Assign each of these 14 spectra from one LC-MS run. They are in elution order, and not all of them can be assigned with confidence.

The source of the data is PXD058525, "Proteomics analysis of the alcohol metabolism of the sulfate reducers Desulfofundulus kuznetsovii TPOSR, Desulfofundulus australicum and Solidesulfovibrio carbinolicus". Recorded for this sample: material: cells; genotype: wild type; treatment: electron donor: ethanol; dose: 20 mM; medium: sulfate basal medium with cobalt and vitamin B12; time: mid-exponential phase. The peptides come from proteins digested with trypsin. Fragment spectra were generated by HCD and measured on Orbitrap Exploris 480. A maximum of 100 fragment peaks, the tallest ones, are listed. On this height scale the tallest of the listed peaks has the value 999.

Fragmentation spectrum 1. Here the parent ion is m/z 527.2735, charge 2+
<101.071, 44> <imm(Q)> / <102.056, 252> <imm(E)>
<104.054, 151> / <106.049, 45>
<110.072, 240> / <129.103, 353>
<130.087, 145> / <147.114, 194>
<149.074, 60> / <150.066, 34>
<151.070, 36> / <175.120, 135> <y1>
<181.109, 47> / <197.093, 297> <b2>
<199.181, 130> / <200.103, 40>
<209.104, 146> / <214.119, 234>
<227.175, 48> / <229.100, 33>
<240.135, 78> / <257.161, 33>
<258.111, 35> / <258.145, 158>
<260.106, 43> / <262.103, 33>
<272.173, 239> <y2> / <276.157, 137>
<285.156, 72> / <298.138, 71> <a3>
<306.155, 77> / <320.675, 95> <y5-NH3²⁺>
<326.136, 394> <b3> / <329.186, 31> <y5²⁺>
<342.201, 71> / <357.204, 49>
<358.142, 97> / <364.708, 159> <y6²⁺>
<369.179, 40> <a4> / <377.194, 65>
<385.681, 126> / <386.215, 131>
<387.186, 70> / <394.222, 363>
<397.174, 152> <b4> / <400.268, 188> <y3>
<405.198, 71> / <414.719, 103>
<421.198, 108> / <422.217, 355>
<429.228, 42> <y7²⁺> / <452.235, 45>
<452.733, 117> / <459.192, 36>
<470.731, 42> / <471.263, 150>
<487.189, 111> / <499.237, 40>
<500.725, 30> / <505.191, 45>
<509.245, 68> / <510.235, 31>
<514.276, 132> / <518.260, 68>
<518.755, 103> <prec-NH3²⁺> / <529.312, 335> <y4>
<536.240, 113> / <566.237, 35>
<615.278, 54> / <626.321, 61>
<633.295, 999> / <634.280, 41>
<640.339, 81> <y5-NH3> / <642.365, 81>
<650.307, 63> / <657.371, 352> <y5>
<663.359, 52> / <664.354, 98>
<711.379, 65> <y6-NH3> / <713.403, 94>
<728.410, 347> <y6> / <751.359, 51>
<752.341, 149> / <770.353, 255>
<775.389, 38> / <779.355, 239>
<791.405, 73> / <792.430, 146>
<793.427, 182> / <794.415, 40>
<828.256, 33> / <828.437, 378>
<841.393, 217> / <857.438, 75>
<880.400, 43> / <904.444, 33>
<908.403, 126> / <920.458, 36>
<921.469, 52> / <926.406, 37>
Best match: VN[Ammonia-loss]EAQEKPR, likely
Observed mass: 1052.532 Da

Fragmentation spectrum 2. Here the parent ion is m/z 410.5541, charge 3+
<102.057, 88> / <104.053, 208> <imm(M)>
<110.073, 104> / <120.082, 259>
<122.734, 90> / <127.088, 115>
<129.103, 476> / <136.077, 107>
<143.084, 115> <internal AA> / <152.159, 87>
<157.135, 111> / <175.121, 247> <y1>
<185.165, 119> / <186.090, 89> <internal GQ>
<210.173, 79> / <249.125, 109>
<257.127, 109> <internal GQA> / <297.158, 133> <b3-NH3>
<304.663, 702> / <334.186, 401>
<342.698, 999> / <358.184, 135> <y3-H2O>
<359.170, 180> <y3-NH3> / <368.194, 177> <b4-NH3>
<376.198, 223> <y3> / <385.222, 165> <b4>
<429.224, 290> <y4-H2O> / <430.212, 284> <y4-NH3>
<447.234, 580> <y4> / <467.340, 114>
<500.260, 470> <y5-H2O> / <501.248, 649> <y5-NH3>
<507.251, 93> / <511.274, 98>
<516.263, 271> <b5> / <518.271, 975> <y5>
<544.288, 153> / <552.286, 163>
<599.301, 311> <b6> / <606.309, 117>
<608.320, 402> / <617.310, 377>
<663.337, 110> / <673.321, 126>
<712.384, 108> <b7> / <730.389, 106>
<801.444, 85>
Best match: KGQAMT[Dehydrated]IAANSR, likely
Observed mass: 1228.640 Da

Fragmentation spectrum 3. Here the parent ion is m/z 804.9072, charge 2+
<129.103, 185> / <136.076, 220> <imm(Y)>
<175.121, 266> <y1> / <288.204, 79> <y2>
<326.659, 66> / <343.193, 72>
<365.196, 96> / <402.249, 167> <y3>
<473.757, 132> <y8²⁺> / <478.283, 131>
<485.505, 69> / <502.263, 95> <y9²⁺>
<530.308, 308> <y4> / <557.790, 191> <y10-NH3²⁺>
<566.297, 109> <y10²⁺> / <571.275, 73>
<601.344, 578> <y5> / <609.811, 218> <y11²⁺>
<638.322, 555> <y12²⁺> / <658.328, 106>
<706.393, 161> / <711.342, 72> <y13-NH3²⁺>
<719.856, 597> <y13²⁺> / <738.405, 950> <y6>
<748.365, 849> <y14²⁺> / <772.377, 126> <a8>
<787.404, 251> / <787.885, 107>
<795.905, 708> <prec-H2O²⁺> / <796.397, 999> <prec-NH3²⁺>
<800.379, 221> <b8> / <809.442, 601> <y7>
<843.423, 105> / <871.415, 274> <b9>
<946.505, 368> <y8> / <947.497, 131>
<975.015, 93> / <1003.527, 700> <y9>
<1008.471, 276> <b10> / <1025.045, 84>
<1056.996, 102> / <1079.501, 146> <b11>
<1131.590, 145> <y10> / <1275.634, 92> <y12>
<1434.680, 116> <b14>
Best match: IGYGSQGHAHAQNLR, near certain
Mods: none
Calculated monoisotopic mass: 1607.7917 Da
Explained intensity: 85%
Observed mass: 1607.800 Da
Order not shown by the fragments: none

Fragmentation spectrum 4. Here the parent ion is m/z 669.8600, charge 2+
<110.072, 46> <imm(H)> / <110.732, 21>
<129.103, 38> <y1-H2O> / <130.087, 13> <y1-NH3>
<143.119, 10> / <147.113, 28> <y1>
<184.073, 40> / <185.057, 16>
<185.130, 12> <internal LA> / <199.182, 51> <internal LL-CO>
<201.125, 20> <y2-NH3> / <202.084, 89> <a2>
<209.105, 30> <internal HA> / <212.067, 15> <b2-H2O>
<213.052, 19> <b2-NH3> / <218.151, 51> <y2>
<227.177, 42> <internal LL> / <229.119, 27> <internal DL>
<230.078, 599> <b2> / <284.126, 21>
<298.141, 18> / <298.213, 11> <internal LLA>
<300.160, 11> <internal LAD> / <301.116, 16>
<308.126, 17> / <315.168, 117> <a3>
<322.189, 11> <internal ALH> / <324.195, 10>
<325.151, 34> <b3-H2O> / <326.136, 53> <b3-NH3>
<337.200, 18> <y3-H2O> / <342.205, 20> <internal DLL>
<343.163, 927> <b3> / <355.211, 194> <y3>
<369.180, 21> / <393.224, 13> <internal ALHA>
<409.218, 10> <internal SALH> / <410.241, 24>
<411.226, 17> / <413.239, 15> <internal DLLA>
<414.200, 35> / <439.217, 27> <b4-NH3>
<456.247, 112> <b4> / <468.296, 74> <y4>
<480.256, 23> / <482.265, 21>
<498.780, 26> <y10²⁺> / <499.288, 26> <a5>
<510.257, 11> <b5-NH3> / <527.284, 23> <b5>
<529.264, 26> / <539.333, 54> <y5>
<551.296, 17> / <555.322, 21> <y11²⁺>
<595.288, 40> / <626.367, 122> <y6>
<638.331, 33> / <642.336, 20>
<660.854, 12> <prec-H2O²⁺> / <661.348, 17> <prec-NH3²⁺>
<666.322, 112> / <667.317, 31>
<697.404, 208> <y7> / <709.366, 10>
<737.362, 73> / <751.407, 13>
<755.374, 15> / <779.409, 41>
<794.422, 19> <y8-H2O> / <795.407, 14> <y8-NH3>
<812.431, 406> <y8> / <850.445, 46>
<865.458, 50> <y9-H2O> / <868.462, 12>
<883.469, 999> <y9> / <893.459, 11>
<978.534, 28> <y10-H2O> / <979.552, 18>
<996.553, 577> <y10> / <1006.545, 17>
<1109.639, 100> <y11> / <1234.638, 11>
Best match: NDLLADASALHAK, near certain
Mods: none
Calculated monoisotopic mass: 1337.6939 Da
Explained intensity: 86%
Observed mass: 1337.705 Da
Order not shown by the fragments: N1-D2

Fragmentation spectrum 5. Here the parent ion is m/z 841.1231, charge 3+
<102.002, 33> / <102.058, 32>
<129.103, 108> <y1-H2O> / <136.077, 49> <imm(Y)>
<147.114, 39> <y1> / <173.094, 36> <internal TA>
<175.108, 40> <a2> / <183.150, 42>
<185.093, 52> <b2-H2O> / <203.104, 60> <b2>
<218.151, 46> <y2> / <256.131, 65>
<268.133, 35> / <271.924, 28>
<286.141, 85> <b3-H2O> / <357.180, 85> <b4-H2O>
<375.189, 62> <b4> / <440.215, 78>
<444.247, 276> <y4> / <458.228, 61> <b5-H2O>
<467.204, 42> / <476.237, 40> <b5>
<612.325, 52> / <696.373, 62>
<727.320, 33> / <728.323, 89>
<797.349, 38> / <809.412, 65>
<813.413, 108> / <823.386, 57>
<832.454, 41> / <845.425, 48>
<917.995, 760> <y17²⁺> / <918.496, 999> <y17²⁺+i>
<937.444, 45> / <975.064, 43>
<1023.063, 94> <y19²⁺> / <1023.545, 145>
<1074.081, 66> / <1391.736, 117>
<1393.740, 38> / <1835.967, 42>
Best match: TTTATPIPPGYLEDAKGHLIPEAK selected as M+1, very likely
Mods: none
Calculated monoisotopic mass: 2519.3272 Da
Explained intensity: 67%
Observed mass: 2520.347 Da (M+1 peak)
Order not shown by the fragments: T3-A4, P6-I7, P8-I20, P21-E22

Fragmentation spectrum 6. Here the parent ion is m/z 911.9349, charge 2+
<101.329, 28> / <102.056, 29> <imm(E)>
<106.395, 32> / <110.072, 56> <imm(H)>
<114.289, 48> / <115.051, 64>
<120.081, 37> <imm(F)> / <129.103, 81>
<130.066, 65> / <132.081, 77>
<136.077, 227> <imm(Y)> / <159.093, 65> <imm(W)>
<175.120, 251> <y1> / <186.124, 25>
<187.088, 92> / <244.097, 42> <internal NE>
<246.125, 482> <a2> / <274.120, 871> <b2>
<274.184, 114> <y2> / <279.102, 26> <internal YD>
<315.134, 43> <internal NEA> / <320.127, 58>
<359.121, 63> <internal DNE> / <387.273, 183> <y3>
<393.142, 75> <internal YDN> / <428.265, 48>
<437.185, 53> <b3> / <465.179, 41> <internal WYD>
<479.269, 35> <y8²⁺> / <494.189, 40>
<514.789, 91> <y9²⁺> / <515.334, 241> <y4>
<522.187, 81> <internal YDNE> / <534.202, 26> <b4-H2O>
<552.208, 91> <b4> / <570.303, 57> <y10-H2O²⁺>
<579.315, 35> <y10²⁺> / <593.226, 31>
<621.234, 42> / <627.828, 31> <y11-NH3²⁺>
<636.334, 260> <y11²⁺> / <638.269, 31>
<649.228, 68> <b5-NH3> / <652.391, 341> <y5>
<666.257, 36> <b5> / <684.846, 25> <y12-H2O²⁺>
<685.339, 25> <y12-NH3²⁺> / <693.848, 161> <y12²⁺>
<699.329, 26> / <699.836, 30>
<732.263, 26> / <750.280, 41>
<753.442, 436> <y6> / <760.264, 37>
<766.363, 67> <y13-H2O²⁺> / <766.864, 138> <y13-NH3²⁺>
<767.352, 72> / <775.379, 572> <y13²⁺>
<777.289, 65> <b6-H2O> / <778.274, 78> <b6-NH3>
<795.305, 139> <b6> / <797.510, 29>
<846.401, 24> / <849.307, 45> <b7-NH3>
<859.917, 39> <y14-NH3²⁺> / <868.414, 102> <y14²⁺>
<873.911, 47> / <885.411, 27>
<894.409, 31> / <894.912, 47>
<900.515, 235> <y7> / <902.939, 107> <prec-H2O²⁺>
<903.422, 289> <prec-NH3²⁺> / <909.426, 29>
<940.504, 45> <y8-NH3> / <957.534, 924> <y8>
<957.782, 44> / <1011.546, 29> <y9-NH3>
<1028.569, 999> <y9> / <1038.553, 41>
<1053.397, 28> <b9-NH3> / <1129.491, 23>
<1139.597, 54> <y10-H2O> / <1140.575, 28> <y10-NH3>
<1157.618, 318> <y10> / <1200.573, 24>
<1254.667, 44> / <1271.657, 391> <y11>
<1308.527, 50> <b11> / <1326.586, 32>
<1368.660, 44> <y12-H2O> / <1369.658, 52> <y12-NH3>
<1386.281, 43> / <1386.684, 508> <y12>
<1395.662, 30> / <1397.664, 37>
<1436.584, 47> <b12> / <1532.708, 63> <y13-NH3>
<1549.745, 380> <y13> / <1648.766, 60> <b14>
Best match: SWYDNEAGFTHQLVR, near certain
Mods: none
Calculated monoisotopic mass: 1821.8434 Da
Explained intensity: 87%
Observed mass: 1821.855 Da
Order not shown by the fragments: none

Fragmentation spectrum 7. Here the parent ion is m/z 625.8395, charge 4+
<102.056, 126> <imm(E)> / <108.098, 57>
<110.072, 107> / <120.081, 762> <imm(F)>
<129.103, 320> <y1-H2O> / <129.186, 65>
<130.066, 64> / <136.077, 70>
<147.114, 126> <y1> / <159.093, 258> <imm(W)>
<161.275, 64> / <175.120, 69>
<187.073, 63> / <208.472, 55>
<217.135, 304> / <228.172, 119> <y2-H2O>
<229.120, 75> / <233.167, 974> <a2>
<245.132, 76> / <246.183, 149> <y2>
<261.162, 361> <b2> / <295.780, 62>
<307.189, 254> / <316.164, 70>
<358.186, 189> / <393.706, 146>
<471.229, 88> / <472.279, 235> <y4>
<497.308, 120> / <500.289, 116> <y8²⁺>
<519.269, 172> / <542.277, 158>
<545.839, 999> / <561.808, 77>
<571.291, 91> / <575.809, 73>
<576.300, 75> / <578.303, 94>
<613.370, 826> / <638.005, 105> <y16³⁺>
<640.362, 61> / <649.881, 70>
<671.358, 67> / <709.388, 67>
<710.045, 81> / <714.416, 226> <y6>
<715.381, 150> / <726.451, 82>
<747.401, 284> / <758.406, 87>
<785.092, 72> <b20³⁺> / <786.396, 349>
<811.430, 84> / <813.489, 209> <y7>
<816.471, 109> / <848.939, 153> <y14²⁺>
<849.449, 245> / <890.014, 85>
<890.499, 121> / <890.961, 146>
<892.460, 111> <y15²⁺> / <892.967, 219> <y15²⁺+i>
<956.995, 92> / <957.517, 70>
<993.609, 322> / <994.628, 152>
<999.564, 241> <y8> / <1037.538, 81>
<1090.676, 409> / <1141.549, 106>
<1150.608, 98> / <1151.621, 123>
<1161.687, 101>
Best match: FILDVKSPWGEEVWVNKPEVK selected as M+1, near certain
Mods: none
Calculated monoisotopic mass: 2498.3209 Da
Explained intensity: 37%
Observed mass: 2499.329 Da (M+1 peak)
Order not shown by the fragments: F1-I2, L3-V5, P8-V13, N16-K17, P18-E19

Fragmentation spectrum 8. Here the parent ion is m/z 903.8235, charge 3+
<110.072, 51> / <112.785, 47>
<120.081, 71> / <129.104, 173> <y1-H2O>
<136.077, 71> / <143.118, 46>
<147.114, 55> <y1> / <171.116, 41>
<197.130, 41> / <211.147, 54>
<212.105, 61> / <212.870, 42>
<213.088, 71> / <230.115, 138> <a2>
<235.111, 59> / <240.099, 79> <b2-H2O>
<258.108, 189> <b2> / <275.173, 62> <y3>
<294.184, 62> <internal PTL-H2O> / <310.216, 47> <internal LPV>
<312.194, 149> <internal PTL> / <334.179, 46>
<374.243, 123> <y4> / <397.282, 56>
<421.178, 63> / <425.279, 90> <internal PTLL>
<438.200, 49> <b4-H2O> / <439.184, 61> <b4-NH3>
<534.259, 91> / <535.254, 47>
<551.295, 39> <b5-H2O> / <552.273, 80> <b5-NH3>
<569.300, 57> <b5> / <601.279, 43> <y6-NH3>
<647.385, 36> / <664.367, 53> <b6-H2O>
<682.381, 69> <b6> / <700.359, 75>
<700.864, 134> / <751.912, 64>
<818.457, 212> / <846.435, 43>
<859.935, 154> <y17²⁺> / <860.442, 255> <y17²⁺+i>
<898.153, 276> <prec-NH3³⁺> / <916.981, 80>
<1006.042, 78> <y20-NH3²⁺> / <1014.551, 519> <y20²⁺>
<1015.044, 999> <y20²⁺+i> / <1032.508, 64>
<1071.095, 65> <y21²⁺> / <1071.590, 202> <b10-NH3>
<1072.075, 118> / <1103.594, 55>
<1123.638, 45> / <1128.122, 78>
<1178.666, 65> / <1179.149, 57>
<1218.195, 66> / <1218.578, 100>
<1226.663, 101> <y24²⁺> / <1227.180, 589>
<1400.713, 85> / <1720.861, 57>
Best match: QEPTLLPVLPLSPAEAGEVKEDVGAK with a sodium ion in place of a proton (+21.982 Da) (unlocalised), toss-up
Observed mass: 2708.449 Da

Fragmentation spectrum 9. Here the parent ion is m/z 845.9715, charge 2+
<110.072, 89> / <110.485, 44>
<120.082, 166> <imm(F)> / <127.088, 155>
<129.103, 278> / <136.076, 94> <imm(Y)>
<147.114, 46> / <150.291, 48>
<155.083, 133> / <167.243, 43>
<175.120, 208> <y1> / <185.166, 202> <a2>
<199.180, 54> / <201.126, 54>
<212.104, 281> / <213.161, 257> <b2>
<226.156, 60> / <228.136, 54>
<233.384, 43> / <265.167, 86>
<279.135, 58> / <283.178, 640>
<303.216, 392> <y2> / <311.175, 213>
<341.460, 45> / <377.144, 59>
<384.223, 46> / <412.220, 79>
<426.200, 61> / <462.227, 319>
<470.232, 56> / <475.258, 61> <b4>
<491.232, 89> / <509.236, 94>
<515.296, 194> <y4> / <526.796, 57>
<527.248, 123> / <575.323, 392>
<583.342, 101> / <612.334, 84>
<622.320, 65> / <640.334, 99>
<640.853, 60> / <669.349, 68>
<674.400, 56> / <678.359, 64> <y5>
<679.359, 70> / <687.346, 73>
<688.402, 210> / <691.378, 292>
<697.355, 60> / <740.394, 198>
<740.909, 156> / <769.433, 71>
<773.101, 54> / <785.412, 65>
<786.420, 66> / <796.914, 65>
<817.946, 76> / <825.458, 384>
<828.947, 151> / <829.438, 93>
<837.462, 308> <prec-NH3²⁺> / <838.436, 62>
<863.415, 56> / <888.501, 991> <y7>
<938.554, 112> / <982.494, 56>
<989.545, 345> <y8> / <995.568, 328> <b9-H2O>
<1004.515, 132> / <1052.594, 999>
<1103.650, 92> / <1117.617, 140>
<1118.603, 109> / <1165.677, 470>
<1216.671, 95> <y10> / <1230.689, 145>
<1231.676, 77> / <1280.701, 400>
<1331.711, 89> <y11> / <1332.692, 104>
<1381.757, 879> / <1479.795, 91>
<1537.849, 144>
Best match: VLFDNLTPLYPDKR, near certain
Mods: none
Calculated monoisotopic mass: 1689.9090 Da
Explained intensity: 27%
Observed mass: 1689.928 Da
Order not shown by the fragments: V1-L2, N5-L6, P8-L9, P11-D12

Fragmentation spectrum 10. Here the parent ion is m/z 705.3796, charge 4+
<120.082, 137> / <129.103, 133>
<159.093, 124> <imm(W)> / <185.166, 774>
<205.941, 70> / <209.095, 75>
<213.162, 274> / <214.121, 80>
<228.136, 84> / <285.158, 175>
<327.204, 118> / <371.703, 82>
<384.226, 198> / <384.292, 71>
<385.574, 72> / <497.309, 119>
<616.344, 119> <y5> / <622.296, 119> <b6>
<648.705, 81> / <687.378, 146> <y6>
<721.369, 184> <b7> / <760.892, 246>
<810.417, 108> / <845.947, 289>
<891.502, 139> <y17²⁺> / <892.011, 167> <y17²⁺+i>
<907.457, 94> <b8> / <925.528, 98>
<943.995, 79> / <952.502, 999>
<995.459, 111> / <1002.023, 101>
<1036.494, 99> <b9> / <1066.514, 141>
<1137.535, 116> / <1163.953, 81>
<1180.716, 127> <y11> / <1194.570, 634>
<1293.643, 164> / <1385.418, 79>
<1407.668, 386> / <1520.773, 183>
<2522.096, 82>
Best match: NHAALDVWEPGSTMKPLLVAAALQER selected as M+1, very likely
Mods: none
Calculated monoisotopic mass: 2816.4643 Da
Explained intensity: 17%
Observed mass: 2817.489 Da (M+1 peak)
Order not shown by the fragments: N1-D6, P10-K15, P16-A20, A22-R26

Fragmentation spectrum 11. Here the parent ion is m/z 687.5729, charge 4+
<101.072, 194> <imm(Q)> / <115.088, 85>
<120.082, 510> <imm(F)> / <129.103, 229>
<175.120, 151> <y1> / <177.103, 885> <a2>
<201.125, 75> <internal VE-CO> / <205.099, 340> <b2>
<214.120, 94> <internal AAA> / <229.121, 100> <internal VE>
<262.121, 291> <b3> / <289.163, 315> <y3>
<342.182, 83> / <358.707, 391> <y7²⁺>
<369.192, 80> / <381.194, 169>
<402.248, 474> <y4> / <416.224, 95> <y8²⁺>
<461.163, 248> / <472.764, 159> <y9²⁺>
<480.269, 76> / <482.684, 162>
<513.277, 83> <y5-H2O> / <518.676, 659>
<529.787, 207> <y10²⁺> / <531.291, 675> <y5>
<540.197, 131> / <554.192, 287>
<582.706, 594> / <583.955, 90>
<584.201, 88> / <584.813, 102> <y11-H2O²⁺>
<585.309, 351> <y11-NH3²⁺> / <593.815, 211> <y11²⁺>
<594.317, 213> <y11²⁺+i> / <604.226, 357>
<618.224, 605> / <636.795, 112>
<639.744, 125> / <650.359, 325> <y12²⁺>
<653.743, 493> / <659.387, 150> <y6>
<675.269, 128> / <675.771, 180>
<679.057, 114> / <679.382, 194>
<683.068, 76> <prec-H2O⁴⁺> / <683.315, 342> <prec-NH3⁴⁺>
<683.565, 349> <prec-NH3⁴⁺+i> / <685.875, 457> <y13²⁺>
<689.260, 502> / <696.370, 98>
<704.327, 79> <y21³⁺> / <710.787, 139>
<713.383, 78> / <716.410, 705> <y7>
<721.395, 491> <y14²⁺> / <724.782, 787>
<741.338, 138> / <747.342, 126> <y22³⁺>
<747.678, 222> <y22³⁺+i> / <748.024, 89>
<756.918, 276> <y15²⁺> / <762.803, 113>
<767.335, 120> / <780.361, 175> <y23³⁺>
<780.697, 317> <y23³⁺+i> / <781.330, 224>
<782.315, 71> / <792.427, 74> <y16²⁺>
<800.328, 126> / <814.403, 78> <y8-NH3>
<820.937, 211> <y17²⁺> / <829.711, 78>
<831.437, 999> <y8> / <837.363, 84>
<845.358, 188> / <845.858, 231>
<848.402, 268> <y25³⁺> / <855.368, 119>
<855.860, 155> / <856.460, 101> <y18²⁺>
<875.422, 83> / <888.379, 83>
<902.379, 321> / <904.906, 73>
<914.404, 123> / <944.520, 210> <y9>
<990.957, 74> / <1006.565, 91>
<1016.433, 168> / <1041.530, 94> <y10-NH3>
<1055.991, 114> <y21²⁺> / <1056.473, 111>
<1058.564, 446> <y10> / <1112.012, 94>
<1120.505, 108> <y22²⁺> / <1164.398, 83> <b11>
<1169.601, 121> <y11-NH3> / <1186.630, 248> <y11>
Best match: GFGFVEMDDAGAAAAIQNLDGKELGGR plus a potassium ion in place of a proton (+37.956 Da), site not determined, very likely
Observed mass: 2746.262 Da

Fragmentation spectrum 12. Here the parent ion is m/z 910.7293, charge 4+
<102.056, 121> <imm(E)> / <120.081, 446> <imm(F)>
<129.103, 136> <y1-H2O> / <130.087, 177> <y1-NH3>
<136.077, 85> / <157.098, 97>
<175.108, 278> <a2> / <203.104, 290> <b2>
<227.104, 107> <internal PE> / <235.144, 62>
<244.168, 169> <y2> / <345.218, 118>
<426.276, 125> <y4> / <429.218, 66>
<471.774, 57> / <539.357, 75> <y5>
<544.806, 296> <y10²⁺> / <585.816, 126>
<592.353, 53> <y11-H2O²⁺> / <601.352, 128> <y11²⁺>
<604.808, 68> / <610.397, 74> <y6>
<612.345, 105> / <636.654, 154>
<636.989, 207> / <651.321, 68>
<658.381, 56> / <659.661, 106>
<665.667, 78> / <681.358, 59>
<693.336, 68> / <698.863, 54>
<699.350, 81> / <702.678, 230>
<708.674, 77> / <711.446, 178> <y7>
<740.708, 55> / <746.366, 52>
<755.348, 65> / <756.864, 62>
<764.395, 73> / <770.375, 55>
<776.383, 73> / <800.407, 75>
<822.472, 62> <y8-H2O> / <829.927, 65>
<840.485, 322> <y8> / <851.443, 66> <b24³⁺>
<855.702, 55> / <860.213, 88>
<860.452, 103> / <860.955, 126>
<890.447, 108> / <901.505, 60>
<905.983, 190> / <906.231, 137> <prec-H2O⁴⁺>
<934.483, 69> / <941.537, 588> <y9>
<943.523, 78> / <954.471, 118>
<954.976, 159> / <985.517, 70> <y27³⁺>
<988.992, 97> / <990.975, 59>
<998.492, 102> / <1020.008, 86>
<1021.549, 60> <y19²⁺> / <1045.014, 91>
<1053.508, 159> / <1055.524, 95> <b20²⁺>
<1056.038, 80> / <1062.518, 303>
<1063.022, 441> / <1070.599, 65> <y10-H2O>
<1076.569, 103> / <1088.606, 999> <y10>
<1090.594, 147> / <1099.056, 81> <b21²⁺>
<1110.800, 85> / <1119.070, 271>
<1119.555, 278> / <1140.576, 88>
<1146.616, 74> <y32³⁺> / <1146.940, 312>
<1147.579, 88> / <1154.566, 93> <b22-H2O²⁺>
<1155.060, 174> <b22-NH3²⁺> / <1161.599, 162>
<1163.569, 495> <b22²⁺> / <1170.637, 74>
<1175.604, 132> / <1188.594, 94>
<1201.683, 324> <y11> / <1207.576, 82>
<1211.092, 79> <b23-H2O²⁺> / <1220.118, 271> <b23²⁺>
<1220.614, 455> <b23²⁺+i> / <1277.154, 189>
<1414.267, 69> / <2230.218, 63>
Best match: TTPEGSIKPFEGKPEPGDLESELLFTETALVT[Dehydrated]PK, long shot
Observed mass: 3638.888 Da

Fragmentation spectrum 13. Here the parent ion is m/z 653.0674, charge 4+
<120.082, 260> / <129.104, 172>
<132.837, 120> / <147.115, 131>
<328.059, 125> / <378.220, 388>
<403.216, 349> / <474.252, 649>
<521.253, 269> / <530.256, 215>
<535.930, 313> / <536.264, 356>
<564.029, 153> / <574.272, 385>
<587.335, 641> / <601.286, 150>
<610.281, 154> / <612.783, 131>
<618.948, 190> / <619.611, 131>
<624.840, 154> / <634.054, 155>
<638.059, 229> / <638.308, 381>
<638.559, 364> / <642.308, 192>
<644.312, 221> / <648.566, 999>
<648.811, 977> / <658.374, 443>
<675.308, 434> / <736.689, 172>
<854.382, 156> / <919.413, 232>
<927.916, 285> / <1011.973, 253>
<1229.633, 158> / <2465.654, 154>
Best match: none found
Observed mass: 2608.240 Da

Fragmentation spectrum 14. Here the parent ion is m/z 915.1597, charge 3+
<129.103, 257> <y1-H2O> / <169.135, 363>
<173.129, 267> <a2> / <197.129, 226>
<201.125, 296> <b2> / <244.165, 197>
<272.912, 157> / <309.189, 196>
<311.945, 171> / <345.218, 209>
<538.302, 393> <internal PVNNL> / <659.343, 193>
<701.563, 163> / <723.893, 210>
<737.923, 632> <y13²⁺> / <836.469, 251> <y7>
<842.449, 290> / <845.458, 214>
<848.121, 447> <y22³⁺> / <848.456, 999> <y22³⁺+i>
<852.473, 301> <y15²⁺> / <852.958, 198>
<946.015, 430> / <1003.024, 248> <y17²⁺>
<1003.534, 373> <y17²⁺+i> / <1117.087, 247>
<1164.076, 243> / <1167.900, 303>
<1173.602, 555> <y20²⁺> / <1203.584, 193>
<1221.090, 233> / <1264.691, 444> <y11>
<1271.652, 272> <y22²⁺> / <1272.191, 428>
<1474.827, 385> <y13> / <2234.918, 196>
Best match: VTPVNNLDWTQPISVIEFLRDTGK selected as M+1, very likely
Mods: none
Calculated monoisotopic mass: 2741.4388 Da
Explained intensity: 55%
Observed mass: 2742.457 Da (M+1 peak)
Order not shown by the fragments: V1-T2, P3-V4, N5-L7, D8-W9, T10-Q11, P12-I13, S14-E17, F18-K24